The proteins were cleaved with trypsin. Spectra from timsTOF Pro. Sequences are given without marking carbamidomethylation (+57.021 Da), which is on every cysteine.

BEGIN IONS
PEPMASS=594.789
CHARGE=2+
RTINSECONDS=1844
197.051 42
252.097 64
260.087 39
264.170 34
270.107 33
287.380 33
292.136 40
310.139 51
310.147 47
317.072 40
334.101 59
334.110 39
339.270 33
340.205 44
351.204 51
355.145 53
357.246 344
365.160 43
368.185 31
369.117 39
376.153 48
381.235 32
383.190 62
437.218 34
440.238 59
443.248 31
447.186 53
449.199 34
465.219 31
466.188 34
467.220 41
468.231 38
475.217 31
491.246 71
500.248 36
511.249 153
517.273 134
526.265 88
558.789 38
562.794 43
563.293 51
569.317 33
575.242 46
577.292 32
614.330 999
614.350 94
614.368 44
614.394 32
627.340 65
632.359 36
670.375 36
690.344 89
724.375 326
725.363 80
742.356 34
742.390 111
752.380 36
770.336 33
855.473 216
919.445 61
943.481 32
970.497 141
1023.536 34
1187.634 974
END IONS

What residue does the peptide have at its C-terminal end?
Lysine, K.

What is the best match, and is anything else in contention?
M[Oxidation]ADLQPCPLK [99%]

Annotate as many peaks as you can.
270.107 [b3-CH4SO], 334.110 [b3], 357.246 [y3], 383.190 [b4-CH4SO], 447.186 [b4], 500.248 [y4-NH3], 511.249 [b5-CH4SO], 517.273 [y4], 575.242 [b5], 614.330 [y5], 725.363 [y6-NH3], 742.390 [y6], 855.473 [y7], 970.497 [y8], 1023.536 [y9-H2O]

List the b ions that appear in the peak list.
b3, b4 and b5.